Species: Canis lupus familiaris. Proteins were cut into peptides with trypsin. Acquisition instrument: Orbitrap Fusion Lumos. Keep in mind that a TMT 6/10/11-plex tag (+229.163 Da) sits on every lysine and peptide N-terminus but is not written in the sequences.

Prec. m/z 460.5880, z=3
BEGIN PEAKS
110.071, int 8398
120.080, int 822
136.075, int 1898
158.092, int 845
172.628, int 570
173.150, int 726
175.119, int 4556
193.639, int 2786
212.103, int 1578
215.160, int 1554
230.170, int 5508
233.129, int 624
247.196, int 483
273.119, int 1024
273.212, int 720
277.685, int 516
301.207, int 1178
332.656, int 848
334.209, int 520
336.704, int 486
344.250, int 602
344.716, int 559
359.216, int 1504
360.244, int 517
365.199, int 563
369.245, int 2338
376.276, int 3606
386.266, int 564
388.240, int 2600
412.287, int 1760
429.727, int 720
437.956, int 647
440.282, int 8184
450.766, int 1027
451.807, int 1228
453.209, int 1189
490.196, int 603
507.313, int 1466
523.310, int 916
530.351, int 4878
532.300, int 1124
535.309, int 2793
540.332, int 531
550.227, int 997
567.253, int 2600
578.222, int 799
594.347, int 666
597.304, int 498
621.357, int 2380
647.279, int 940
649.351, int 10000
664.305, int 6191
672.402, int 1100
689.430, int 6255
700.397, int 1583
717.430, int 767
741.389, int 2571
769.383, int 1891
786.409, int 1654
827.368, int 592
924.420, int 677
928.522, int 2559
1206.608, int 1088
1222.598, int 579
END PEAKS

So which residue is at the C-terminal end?
Residue: lysine (K).

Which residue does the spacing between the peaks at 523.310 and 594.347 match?
The gap equals 71.037 and corresponds to alanine (A), which has a residue mass of 71.037.

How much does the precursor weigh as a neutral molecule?
First m/z − 1.00728, then × 3: 1378.742 Da.

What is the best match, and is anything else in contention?
ASFNHAM(+15.99)K
Estimated probability: 99%

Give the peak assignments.
376.276 → y1
523.310 → y2
594.347 → y3
301.207 → b1
388.240 → b2
535.309 → b3
649.351 → b4
786.409 → b5
530.351 → y3-CH4SO
928.522 → y6-CH4SO
769.383 → b5-NH3
273.212 → a1
360.244 → a2
507.313 → a3
621.357 → a4
110.071 → H immonium
120.080 → F immonium
230.170 → whole tag

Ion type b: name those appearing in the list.
b1, b2, b3, b4 and b5.